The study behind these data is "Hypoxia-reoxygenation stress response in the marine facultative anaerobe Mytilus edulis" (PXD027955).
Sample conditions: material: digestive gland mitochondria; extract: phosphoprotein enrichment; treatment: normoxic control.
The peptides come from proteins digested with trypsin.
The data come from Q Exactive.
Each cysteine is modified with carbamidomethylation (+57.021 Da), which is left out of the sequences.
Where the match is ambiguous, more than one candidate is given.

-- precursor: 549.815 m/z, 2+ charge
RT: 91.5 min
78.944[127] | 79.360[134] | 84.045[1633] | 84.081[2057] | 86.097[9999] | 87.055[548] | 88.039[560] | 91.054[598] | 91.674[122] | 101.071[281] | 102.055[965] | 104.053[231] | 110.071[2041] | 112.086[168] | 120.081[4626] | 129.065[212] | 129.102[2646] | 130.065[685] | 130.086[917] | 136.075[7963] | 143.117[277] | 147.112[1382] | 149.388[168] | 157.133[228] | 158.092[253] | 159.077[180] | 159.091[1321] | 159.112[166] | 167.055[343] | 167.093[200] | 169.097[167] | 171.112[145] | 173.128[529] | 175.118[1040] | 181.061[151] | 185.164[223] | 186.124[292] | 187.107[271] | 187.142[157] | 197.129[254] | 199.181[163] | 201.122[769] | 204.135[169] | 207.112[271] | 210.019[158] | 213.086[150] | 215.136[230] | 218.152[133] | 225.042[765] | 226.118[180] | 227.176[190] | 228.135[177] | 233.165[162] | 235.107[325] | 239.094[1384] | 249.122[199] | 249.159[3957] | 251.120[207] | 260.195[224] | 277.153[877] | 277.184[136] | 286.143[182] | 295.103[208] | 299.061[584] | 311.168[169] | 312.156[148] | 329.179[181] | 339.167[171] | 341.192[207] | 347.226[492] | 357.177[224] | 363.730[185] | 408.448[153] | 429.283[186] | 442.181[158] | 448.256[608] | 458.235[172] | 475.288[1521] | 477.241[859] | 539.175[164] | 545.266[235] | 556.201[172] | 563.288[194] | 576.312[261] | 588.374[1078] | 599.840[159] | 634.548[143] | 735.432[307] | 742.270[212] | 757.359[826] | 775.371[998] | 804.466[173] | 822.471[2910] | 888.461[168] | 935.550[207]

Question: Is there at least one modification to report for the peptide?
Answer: No.

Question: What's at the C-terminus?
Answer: K = lysine.

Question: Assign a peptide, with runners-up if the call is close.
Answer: YLSFIGASIK, probability 99%

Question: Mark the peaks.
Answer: immonium K-NH3 at 84.081; immonium L/I at 86.097; int(GA-CO) at 101.071; immonium F at 120.081; int(GA) at 129.065; y1-H2O at 129.102; y1-NH3 at 130.086; immonium Y at 136.075; int(IG-CO) at 143.117; y1 at 147.112; int(AS) at 159.077; int(IG) at 171.112; int(LS-CO) at 173.128; int(LS) at 201.122; int(SF-CO) at 207.112; int(SF) at 235.107; a2 at 249.159; y2 at 260.195; b2 at 277.153; int(IGAS) at 329.179; y3 at 347.226; y5 at 475.288; y6 at 588.374; y7 at 735.432; y8-H2O at 804.466; y8 at 822.471; y9 at 935.550

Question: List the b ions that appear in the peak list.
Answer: b2.